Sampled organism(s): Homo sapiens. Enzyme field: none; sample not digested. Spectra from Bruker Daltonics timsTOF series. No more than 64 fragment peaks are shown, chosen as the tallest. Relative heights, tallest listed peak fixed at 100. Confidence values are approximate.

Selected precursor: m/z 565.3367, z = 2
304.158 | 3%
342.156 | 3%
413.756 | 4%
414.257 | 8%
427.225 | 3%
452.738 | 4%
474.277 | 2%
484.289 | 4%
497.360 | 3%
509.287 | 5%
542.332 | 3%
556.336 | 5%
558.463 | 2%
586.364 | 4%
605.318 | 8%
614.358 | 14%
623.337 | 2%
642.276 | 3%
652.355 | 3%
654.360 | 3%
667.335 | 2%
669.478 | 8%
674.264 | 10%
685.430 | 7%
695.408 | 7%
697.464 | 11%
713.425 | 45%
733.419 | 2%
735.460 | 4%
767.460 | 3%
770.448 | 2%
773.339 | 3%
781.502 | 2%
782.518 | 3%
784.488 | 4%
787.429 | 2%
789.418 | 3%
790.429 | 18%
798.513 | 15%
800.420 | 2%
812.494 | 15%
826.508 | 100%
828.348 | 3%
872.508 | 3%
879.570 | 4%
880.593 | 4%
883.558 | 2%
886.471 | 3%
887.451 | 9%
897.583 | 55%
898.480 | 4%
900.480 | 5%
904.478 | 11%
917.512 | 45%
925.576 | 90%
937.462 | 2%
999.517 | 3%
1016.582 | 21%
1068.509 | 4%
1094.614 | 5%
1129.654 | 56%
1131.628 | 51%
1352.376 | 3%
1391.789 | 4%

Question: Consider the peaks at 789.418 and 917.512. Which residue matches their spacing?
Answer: Between the peaks lies a gap of 128.094, matching lysine (K), for which the residue mass is 128.095.

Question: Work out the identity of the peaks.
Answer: y_2 = 304.158, b_7++ = 413.756, precursor-H2O++ = 556.336, a_6 = 669.478, b_6 = 697.464, y_6 = 789.418, a_7 = 798.513, b_7 = 826.508, a_8 = 897.583, y_7-NH3 = 900.480, y_7 = 917.512, b_8 = 925.576, y_8 = 1016.582, precursor = 1129.654

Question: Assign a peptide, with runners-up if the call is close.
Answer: IVKRSLEVW
Confidence: 0.99

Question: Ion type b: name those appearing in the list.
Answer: b6, b7 and b8.

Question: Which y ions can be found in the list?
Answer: y2, y6, y7 and y8.

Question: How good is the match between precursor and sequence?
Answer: Theoretical m/z 565.3400; mass error -5.9 ppm.

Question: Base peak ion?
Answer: Assignment for m/z 826.508: b_7, i.e. the first 7 residues (IVKRSLE), charge 1+.